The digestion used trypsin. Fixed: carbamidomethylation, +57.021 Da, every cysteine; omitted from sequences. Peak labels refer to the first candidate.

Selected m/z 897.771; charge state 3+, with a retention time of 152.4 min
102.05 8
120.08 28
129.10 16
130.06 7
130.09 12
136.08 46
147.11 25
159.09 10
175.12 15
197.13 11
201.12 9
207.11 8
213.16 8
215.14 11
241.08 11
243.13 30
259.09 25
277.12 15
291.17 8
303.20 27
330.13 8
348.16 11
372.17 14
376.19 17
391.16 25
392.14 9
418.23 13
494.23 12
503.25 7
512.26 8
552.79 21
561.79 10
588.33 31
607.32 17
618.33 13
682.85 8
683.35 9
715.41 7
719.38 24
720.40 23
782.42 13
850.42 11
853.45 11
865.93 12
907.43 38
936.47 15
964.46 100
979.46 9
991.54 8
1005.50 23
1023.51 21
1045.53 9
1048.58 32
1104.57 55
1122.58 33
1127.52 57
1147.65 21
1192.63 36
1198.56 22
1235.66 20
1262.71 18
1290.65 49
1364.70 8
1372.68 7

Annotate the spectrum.
a1 102.05, y1-H2O 129.10, y1-NH3 130.09, immonium Y 136.08, y1 147.11, int(IT-H2O) 197.13, int(VI) 213.16, int(IT) 215.14, int(EE-H2O) 241.08, int(IE) 243.13, int(EE) 259.09, y3 303.20, int(EEA) 330.13, int(IEE) 372.17, y4 418.23, b4 494.23, b9-H2O^2 503.25, b9^2 512.26, b10-H2O^2 552.79, b10^2 561.79, y6 588.33, b5 607.32, b11^2 618.33, b12^2 682.85, b12^2 M+1 683.35, y7 719.38, b6 720.40, y8 850.42, y9 907.43, b8 936.47, y10 964.46, b9-H2O 1005.50, b9 1023.51, b10-H2O 1104.57, b10 1122.58, y11 1127.52, y12 1198.56, b11 1235.66, b12 1364.70

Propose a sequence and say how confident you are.
  ENIHLITDSVIEEAYGGMMGLDGVK, 0.99

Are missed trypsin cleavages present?
Zero missed sites.